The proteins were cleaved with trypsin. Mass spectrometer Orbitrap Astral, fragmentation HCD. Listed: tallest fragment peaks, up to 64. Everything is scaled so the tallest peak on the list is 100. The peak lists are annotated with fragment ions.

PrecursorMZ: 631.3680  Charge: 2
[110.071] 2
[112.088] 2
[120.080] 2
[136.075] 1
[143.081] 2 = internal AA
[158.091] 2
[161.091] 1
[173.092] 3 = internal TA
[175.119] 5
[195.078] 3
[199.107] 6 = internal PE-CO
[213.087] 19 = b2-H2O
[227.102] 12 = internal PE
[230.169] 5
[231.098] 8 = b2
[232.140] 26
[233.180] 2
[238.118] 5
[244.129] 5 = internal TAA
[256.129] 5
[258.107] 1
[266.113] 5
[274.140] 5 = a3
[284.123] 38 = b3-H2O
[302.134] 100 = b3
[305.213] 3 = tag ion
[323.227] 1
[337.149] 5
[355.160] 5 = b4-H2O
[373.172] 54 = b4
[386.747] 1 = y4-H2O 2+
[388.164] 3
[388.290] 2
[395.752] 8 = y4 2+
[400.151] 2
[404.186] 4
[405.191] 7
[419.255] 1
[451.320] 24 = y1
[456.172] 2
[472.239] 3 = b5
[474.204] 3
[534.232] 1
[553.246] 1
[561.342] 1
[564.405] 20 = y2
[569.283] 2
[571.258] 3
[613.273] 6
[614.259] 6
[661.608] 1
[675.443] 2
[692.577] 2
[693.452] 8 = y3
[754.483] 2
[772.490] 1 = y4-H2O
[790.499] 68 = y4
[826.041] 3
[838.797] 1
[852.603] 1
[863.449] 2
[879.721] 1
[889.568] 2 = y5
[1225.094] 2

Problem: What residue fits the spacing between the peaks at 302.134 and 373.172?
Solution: For a gap of 71.038, the match is alanine (A), with residue mass 71.037.

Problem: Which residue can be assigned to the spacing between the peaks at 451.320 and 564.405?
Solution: Observed difference: 113.085. Matching residue: leucine or isoleucine (L/I). Residue mass: 113.084.

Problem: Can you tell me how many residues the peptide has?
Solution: Residue count: 9.

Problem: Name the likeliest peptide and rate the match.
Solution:
1. [+42.0106]-STAAVPELK[+304.2071] | near certain

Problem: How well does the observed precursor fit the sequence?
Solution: Taking 631.3698 as the calculated m/z, the error equals -2.8 ppm.